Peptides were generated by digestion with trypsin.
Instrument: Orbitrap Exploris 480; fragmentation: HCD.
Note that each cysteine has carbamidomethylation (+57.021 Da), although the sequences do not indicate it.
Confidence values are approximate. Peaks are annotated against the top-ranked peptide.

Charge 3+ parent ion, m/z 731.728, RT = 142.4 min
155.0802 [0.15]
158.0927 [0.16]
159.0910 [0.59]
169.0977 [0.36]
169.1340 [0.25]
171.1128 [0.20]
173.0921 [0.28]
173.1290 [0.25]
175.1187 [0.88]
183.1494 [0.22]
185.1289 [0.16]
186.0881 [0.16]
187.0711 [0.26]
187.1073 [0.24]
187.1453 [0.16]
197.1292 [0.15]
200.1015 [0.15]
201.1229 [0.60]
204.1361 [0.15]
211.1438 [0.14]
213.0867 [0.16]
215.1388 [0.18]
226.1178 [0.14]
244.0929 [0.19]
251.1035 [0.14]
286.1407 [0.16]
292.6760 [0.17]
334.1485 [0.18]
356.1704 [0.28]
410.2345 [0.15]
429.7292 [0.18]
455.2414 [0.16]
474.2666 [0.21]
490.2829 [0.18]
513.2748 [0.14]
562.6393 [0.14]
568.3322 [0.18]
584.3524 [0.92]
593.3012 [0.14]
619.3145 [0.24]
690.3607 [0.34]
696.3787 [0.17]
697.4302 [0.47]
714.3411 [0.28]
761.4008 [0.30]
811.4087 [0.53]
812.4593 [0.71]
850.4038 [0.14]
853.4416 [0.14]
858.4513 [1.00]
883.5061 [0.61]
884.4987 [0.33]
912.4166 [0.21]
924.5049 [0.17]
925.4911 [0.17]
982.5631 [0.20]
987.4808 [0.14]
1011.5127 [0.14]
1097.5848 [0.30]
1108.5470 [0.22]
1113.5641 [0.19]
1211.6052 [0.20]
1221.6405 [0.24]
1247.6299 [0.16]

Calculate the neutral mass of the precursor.
With 1.00728 as the proton mass, (m/z − 1.00728) × 3 = 2192.162 Da.

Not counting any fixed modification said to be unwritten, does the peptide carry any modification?
Modifications to report: none.

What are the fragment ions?
175.1187 y1, 584.3524 y5, 292.6760 y5(2+), 697.4302 y6, 812.4593 y7, 883.5061 y8, 982.5631 y9, 1097.5848 y10, 356.1704 b3, 455.2414 b4, 568.3322 b5, 696.3787 b6, 811.4087 b7, 924.5049 b8, 513.2748 b9(2+), 1211.6052 b11, 158.0927 y1-NH3, 286.1407 int ADV

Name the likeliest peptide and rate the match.
FAHVLQDLTADVADLPQALR (very high, 99%)

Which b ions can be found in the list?
b3, b4, b5, b6, b7, b8, b9 and b11.